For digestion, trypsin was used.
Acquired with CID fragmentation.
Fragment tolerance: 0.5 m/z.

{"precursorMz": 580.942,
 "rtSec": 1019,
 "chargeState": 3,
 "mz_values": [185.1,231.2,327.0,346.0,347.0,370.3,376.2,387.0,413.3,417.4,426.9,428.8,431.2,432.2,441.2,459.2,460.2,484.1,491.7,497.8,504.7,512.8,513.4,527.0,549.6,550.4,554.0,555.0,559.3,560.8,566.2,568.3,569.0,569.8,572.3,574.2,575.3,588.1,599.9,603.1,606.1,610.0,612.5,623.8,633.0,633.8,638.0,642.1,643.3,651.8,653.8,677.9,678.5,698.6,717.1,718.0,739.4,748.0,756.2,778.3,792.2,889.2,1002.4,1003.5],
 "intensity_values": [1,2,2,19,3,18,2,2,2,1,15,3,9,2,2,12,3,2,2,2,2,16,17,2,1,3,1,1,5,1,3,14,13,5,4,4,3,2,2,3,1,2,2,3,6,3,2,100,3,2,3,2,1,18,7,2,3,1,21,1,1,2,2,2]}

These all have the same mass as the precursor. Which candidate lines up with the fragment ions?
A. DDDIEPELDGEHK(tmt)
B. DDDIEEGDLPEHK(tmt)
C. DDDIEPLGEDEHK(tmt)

Candidate B, DDDIEEGDLPEHK(tmt). The counts of b and y ions that match are 9 for A, 17 for B and 9 for C.

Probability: 99%
Peak identities: 642.1 is y9^2, 756.2 is y11^2 or b7-H2O, 346.0 is b3, 698.6 is y10^2, 370.3 is y4^2, 513.4 is y2, 512.8 is y7^2, 426.9 is y5^2, 568.3 is y8-H2O^2, 459.2 is b4, 431.2 is a4, 717.1 is b6, 460.2 is b4 iso1, 739.4 is y4, 550.4 is b10^2, 718.0 is b6 iso1, 441.2 is b4-H2O, 231.2 is b2, 588.1 is b5